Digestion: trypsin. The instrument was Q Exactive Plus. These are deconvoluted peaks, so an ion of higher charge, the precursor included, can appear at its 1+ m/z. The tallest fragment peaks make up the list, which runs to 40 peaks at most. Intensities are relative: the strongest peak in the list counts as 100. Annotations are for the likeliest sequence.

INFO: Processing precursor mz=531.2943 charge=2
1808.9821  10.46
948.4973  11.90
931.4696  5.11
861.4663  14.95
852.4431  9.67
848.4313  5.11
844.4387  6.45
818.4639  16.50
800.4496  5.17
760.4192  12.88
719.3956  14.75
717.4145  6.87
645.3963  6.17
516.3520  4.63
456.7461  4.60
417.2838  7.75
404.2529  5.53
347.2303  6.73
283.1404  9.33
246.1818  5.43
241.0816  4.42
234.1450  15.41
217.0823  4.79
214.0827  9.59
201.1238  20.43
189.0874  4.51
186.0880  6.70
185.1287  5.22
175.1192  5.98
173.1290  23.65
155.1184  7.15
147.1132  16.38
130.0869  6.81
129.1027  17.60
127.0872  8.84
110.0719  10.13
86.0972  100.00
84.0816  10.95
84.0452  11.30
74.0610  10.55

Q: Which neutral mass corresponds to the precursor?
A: First m/z − 1.00728, then × 2: 1060.574 Da.

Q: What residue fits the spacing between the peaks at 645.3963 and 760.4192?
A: The separation is 115.0229, consistent with aspartate (D) at residue mass 115.0269.

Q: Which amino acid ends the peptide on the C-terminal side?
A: Lysine [K].

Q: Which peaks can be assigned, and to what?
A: y1+ +K 147.1132, y2+ +V 246.1818, y3+ +K(+43.01) 417.2838, y4+ +V 516.3520, y5+ +E 645.3963, y6+ +D 760.4192, y7+ +T 861.4663, y8+ +S 948.4973, b2+ +LS 201.1238, y1-H2O+ 129.1027, y1-NH3+ 130.0869, y7-NH3+ 844.4387, y8-NH3+ 931.4696, a2+ 173.1290, internal-ST 189.0874, internal-TD 217.0823, imm. T 74.0610, imm. E-H2O 84.0452, imm. K-NH3 84.0816, imm. L/I 86.0972

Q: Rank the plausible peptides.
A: LSTDEVK(+43.01)VK
Confidence in the match: 0.90

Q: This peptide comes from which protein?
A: Translation initiation factor IF-2 (infB, Q9ZF25), residues 718 to 726 (not unique: other genes encoding it, 1).

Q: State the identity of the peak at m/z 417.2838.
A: m/z 417.2838 is assigned as y3+, that is, the last 3 residues (KVK), charge 1+.

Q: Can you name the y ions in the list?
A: y1, y2, y3, y4, y5, y6, y7 and y8.

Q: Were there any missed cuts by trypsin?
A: No.